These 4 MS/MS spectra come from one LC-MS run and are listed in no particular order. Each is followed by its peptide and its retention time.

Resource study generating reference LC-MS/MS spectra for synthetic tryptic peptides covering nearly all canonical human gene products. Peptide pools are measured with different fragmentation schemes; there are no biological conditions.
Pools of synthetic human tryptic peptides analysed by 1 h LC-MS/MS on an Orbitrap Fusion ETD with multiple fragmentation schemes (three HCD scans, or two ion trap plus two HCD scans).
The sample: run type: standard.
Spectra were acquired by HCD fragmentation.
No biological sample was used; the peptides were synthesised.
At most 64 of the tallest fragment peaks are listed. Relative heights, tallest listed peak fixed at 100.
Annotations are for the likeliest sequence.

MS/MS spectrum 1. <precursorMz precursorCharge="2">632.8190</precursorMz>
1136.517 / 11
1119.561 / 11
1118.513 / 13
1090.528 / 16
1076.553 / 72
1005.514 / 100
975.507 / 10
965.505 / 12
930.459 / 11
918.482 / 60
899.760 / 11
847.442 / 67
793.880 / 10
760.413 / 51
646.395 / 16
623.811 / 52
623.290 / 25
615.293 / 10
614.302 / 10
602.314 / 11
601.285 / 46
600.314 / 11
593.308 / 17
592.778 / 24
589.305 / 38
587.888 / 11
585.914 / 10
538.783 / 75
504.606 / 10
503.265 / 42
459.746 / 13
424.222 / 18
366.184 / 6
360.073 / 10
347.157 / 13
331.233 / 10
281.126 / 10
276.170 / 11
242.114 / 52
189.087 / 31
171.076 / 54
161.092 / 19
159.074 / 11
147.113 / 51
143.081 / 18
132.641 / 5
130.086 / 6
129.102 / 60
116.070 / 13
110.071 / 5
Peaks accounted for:
1005.514 → y9+
538.783 → y10++
1076.553 → y10+
847.442 → y7+
918.482 → y8+
129.102 → y1-H2O+
171.076 → b2-H2O+
623.811 → precursor-H2O++
242.114 → b3-H2O+
760.413 → y6+
147.113 → y1+
503.265 → y9++
589.305 → y11++
189.087 → b2+
161.092 → a2+
424.222 → y7++
1090.528 → a11+
347.157 → b4+
459.746 → y8++
1118.513 → b11+
130.086 → y1-NH3+
Possible peptides:
  STASASPRSC(+57.02)LK: 99%
tR = 13.7 min

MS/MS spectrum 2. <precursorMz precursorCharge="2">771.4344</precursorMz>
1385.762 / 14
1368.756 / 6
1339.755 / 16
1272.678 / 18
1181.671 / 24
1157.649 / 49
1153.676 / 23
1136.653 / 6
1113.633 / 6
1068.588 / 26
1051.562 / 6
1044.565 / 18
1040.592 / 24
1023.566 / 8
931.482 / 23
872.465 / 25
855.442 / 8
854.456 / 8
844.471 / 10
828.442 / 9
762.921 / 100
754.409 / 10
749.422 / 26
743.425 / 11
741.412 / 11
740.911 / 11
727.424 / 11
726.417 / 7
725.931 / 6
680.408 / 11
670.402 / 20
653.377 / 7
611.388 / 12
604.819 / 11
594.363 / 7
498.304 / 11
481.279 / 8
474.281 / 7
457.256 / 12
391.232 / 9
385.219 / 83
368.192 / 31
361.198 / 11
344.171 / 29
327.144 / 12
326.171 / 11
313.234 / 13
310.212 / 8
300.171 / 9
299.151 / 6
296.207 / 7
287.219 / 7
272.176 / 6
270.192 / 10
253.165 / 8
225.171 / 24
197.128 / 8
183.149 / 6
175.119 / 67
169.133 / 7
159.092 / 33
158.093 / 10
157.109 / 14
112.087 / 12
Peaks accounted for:
762.921 → precursor-NH3++
385.219 → b3+
175.119 → y1+
1157.649 → y9+
159.092 → W immonium
368.192 → b3-NH3+
344.171 → y2-NH3+
1068.588 → b9+
872.465 → b7+
1181.671 → b10+
1040.592 → a9+
1153.676 → a10+
931.482 → y7+
670.402 → y5+
1044.565 → y8+
1272.678 → y10+
157.109 → y1-H2O+
1385.762 → y11+
112.087 → R-NH3 immonium
611.388 → b5+
457.256 → y3-NH3+
361.198 → y2+
498.304 → b4+
158.093 → y1-NH3+
844.471 → a7+
270.192 → b2+
300.171 → internal LW
854.456 → b7-H2O+
253.165 → b2-NH3+
481.279 → b4-NH3+
310.212 → internal PVL
855.442 → b7-NH3+
197.128 → internal PV
653.377 → y5-NH3+
169.133 → internal PV-CO
474.281 → y3+
594.363 → b5-NH3+
1051.562 → b9-NH3+
272.176 → internal LW-CO
Possible peptides:
  RLDLLC(+57.02)TPVLWR: 99%
tR = 49.6 min

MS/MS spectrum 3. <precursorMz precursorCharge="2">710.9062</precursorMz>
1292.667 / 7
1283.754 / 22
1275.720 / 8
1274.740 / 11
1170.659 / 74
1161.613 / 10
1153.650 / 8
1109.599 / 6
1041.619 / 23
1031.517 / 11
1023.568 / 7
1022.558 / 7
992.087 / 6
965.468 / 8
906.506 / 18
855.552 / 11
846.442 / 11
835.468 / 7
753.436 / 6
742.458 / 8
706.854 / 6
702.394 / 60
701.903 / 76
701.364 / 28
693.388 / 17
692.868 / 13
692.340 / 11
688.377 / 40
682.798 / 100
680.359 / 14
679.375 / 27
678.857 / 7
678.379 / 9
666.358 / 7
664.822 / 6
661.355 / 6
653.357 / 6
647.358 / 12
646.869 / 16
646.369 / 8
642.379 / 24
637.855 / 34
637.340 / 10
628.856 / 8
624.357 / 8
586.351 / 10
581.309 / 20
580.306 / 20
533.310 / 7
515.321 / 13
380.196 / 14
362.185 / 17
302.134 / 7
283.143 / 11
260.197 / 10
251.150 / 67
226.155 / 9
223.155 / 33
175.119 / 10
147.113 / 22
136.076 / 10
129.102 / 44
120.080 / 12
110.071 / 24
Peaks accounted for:
701.903 → precursor-H2O++
1170.659 → y10+
251.150 → b2+
702.394 → precursor-NH3++
129.102 → y1-H2O+
637.855 → b11++
223.155 → a2+
110.071 → H immonium
642.379 → y11++
1041.619 → y9+
147.113 → y1+
1283.754 → y11+
581.309 → b10++
906.506 → b7+
362.185 → b3-H2O+
380.196 → b3+
515.321 → y5+
855.552 → y8+
260.197 → y2+
1161.613 → b10+
586.351 → y6+
628.856 → b11-H2O++
1153.650 → y10-NH3+
742.458 → y7+
835.468 → b6+
661.355 → b5-H2O+
Possible peptides:
  HLEWLRAPGTLK: 99%
tR = 34.3 min

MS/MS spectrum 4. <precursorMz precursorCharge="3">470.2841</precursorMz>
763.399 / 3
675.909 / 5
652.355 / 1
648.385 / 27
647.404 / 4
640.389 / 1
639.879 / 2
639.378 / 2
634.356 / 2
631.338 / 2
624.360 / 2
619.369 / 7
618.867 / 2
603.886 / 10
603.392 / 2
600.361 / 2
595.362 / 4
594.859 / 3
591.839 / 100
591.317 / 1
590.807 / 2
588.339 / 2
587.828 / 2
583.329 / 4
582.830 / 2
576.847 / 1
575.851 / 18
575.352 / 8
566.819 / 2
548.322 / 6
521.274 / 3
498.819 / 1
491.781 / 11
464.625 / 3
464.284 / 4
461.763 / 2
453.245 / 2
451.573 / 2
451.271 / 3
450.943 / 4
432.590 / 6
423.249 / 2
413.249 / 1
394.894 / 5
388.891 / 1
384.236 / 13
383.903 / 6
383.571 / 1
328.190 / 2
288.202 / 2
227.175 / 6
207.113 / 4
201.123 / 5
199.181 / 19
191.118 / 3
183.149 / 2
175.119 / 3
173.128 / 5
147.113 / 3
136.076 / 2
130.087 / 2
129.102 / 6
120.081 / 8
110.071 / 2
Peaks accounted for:
591.839 → y10++
648.385 → y11++
199.181 → a2+
491.781 → y8++
227.175 → b2+
548.322 → y9++
432.590 → y11+++
201.123 → internal LS
394.894 → y10+++
173.128 → internal LS-CO
583.329 → y10-NH3++
464.284 → precursor-H2O+++
175.119 → y1+
423.249 → y7++
639.879 → y11-H2O++ isotope
639.378 → y11-H2O++
110.071 → H immonium
288.202 → y2+
582.830 → y10-H2O++
Possible peptides:
  LLSLHLRSNSLR: 99%
tR = 31.2 min